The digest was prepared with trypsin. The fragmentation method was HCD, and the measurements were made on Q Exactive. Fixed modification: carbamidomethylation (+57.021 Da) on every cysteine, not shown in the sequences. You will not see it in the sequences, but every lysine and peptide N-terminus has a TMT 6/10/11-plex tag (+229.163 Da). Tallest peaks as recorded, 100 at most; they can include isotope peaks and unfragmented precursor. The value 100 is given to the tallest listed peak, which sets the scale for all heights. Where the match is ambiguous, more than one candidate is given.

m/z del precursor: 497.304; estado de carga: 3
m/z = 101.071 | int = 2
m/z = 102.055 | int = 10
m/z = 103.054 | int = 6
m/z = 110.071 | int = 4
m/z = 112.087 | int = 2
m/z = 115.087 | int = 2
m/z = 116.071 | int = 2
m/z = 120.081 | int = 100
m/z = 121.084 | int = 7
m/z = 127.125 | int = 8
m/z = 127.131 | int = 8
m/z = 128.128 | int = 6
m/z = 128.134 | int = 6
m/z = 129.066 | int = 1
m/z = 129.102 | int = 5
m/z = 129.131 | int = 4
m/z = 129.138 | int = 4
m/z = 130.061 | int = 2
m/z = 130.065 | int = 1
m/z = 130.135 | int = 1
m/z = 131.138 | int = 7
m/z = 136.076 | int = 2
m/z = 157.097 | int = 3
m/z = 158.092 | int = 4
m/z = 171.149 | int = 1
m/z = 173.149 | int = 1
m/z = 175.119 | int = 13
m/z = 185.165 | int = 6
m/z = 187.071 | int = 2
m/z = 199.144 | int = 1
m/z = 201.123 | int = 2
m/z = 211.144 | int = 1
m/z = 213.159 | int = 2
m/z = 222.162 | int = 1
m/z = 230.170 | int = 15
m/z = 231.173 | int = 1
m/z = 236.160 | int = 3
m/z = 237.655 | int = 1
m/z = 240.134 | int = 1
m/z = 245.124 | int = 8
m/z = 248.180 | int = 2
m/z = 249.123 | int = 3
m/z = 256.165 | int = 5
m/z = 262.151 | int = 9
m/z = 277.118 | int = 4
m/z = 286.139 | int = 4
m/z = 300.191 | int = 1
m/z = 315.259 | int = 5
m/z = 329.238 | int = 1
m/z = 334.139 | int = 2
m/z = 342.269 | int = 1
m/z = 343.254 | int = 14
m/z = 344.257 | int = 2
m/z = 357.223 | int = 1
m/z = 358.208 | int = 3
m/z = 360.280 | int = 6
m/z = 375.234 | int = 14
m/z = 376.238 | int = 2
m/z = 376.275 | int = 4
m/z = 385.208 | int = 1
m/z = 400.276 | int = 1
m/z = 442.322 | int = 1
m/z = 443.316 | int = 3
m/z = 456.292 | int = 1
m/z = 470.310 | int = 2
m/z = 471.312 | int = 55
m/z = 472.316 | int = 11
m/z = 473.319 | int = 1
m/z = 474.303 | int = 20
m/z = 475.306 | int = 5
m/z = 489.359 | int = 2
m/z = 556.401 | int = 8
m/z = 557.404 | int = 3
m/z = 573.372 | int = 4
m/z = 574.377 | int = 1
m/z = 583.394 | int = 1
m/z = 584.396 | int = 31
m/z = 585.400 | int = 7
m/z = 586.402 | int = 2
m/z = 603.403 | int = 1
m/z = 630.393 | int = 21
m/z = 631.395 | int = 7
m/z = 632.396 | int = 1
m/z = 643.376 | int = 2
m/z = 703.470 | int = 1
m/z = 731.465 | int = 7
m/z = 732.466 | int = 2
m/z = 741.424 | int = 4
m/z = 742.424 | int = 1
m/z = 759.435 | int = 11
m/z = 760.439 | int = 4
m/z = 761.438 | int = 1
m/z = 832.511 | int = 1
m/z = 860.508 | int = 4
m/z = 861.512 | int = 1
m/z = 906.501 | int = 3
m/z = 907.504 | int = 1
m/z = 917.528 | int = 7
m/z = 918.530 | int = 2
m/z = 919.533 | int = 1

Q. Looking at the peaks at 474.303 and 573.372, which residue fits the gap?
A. The residue mass of valine (V) is 99.068, which matches the gap of 99.069.

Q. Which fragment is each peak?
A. 175.119 = y1 +R, 262.151 = y2 +S, 375.234 = y3 +I, 474.303 = y4 +V, 237.655 = y4++, 573.372 = y5 +V, 630.393 = y6 +G, 759.435 = y7 +E, 906.501 = y8 +F, 343.254 = b1 +I, 471.312 = b2 +Q, 584.396 = b3 +I, 731.465 = b4 +F, 860.508 = b5 +E, 917.528 = b6 +G, 158.092 = y1-NH3, 245.124 = y2-NH3, 357.223 = y3-H2O, 358.208 = y3-NH3, 456.292 = y4-H2O, 741.424 = y7-H2O, 315.259 = a1, 443.316 = a2, 556.401 = a3, 703.470 = a4, 832.511 = a5, 129.102 = int(GV-CO), 157.097 = int(GV), 171.149 = int(VV-CO), 185.165 = int(VI-CO), 187.071 = int(EG), 199.144 = int(VV), 201.123 = int(IS), 213.159 = int(VI), 249.123 = int(FE-CO), 256.165 = int(GVV), 277.118 = int(FE), 286.139 = int(EGV), 300.191 = int(VIS), 334.139 = int(FEG), 385.208 = int(EGVV), 101.071 = immonium Q, 102.055 = immonium E, 112.087 = immonium R-NH3, 120.081 = immonium F, 230.170 = cleaved tag, 127.125 = tag reporter, 127.131 = tag reporter, 128.128 = tag reporter, 128.134 = tag reporter, 129.131 = tag reporter, 129.138 = tag reporter, 130.135 = tag reporter, 131.138 = tag reporter, 121.084 = immonium F 13C, 231.173 = cleaved tag 13C, 344.257 = b1 13C, 376.238 = y3 13C, 472.316 = b2 13C, 473.319 = b2 13C2, 475.306 = y4 13C, 557.404 = a3 13C, 574.377 = y5 13C, 585.400 = b3 13C, 586.402 = b3 13C2, 631.395 = y6 13C, 632.396 = y6 13C2, 732.466 = b4 13C, 742.424 = y7-H2O 13C, 760.439 = y7 13C, 761.438 = y7 13C2, 861.512 = b5 13C, 907.504 = y8 13C, 918.530 = b6 13C, 919.533 = b6 13C2

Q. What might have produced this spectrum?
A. IQIFEGVVISR
Confidence: almost certain, 99%

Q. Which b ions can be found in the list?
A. b1, b2, b3, b4, b5 and b6.

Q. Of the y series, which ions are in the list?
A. y1, y2, y3, y4, y5, y6, y7 and y8.

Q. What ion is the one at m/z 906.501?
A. The signal at m/z 906.501 corresponds to y8, namely the last 8 residues (FEGVVISR), charge 1+.